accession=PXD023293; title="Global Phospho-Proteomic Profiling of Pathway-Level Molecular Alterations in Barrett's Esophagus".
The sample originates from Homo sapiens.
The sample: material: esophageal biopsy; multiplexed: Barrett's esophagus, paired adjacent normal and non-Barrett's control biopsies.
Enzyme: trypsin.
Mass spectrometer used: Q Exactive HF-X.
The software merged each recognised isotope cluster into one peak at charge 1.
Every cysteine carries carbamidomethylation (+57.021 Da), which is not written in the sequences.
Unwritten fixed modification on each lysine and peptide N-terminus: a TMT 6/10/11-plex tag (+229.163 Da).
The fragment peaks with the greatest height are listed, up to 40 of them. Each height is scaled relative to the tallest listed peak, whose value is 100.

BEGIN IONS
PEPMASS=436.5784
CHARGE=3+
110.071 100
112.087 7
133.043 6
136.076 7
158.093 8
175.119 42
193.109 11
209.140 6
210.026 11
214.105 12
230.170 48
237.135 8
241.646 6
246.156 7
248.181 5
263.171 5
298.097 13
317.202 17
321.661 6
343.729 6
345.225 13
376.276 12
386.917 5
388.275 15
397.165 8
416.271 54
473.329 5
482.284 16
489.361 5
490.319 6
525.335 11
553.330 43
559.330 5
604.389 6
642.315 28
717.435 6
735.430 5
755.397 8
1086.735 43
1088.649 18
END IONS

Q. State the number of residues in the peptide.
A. Residue count: 9.

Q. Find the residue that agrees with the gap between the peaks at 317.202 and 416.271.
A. The gap comes to 99.069. The residue that fits is valine (V), residue mass 99.068.

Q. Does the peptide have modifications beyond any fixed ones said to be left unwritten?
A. Modifications to report: none.

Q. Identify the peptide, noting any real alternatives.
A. {"SVHICHVAR": 0.99}

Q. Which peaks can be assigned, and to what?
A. 110.071 = imm(H), 112.087 = imm(R-NH3), 133.043 = imm(C(cam)), 158.093 = y1-NH3, 175.119 = y1, 209.140 = int. VH-CO, 230.170 = whole tag, 237.135 = int. VH, 241.646 = y4++, 246.156 = y2, 298.097 = int. CH, 317.202 = b1, 321.661 = y5++, 345.225 = y3, 388.275 = a2, 397.165 = int. CHV, 416.271 = b2, 482.284 = y4, 525.335 = a3, 553.330 = b3, 642.315 = y5, 755.397 = y6

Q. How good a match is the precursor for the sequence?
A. The theoretical m/z is 436.5783, which gives an error of +0.2 ppm.

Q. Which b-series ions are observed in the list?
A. b1, b2 and b3.

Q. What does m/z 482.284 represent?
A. The peak at m/z 482.284 is the ion y4, which here means the last 4 residues (HVAR), charge 1+.